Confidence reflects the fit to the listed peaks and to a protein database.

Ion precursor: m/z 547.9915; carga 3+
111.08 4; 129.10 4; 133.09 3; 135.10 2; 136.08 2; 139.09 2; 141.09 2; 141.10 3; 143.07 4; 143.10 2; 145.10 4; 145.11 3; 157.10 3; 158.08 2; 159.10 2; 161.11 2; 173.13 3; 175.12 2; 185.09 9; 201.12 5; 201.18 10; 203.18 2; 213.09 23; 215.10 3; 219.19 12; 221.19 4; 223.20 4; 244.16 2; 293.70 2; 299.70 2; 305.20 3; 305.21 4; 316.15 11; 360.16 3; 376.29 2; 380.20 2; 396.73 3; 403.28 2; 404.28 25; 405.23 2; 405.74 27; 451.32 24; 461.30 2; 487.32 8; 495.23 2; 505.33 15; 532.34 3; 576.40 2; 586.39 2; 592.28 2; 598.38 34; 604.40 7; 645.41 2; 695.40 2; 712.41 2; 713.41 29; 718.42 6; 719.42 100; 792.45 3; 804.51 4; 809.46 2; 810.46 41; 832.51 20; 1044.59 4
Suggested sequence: (itraq8)-VTVDLPDFK(itraq8)
Assignment confidence: 99%
Elemental formula: C62[13C]14H124N16[15N]2O21
Calculated mass: 1640.9599 Da
Mass error: -4.4 ppm
Intensity explained: 79%
Assignments:
y1	451.32
y2	598.38
y2 2+	299.70
y3	713.41
y4	810.46
y4 2+	405.74
b1	404.28
b2	505.33
b3	604.40
b4	719.42
b5	832.51
b7	1044.59
y3-H2O	695.40
y4-H2O	792.45
y4-H2O 2+	396.73
b2-H2O	487.32
b3-H2O	586.39
a1	376.29
a3	576.40
a5	804.51
internal TV-CO	173.13
internal PD-CO	185.09
internal TV	201.12
internal PD	213.09
internal VD	215.10
internal TVD	316.15
internal PDF	360.16
tag ion	305.21

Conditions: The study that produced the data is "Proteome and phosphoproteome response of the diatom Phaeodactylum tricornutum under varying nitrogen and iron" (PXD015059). Sample organism: Phaeodactylum tricornutum. Experimental condition: material: cells; fraction: fraction 2. These spectra were measured on LTQ Orbitrap Velos.